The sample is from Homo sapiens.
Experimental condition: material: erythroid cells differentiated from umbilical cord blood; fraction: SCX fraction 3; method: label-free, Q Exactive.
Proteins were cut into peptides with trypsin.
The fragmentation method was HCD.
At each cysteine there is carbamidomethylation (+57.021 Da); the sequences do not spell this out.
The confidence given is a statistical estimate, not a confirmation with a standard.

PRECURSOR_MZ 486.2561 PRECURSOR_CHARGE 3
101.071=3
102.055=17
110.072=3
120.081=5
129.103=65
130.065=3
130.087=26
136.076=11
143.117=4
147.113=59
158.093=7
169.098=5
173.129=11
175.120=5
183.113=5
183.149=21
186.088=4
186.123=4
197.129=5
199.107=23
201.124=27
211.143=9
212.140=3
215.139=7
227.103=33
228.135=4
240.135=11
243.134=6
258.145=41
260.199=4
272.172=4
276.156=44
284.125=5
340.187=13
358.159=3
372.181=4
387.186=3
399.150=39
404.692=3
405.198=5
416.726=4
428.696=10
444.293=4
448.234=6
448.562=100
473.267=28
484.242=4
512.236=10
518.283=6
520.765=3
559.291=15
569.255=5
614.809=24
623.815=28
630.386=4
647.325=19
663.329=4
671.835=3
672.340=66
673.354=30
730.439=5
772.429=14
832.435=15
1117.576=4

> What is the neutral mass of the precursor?
M = (m/z − 1.00728) × 3 = 1455.746 Da.

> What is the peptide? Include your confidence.
1. LPEGDLGKEIEQ(+0.98)K (near certain)

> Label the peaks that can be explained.
y1	147.113
y2	276.156
y3	405.198
y4	518.283
y5	647.325
y7	832.435
y7++	416.726
y8++	473.267
y10	1117.576
y10++	559.291
y11++	623.815
y12++	672.340
y12+++	448.562
b2	211.143
b3	340.187
b5	512.236
y1-H2O	129.103
y1-NH3	130.087
y2-H2O	258.145
y3-H2O	387.186
y11-H2O++	614.809
y12-H2O++	663.329
a2	183.149
a5	484.242
internal-GK	186.123
internal-PE-CO	199.107
internal-EI-CO	215.139
internal-PE	227.103
internal-EI	243.134
internal-PEG	284.125
internal-PEGD	399.150
internal-PEGDLG	569.255
imm. E	102.055